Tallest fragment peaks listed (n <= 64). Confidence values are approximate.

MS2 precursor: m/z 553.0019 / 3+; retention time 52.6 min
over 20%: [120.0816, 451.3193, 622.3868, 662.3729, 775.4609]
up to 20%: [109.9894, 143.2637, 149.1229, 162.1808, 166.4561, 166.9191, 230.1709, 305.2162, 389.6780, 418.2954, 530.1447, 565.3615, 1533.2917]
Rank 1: [TMTpro]-LEDLFIGNK[TMTpro] (0.99)
Error: +5.7 ppm
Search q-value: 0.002
Source protein: Nucleoside diphosphate kinase homolog 7 (Nme7, Q9QXL8)
Location: 76-84
Taxon: Mus musculus
Measured neutral mass: 1655.984 Da
Order not shown by the fragments: E2-D3, F5-I6
Fragment assignments: 451.3193 (y_1) | 565.3615 (y_2) | 622.3868 (y_3) | 418.2954 (b_1) | 662.3729 (b_3) | 775.4609 (b_4) | 120.0816 (imm. F) | 305.2162 (intact tag)

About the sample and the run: Source organism: Mus musculus. Sample conditions: material: medial prefrontal cortex. Proteins were cut into peptides with trypsin. Instrument: Orbitrap Fusion Lumos.